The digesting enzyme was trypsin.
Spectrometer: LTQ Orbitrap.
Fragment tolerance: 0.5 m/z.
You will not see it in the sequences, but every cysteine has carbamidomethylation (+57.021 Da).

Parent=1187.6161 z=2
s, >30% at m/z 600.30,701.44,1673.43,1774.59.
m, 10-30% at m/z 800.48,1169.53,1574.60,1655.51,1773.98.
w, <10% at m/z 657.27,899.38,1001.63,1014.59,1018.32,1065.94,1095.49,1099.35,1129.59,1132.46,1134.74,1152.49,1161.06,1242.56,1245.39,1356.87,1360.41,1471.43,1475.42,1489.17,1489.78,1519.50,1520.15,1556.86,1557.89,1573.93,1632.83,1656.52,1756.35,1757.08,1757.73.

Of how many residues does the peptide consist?
Length: 21 residues.

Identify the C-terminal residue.
Arginine, R.

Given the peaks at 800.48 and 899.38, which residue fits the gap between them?
A residue mass of 99.07, that of valine (V), matches the observed gap of 98.90.

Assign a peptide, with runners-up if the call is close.
#1 AIPSIMEIYNLDDVVTPSQLR (prob. 0.99)

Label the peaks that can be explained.
  600.30 y5
  701.44 y6
  800.48 y7
  899.38 y8
  1014.59 y9
  1129.59 y10
  1242.56 y11
  1519.50 y13
  1632.83 y14
  1095.49 y19 2+
  1018.32 b9
  1132.46 b10
  1245.39 b11
  1360.41 b12
  1475.42 b13
  1574.60 b14
  1673.43 b15
  1774.59 b16
  1655.51 b15-H2O
  1757.73 b16-NH3
  1656.52 b15-H2O M+1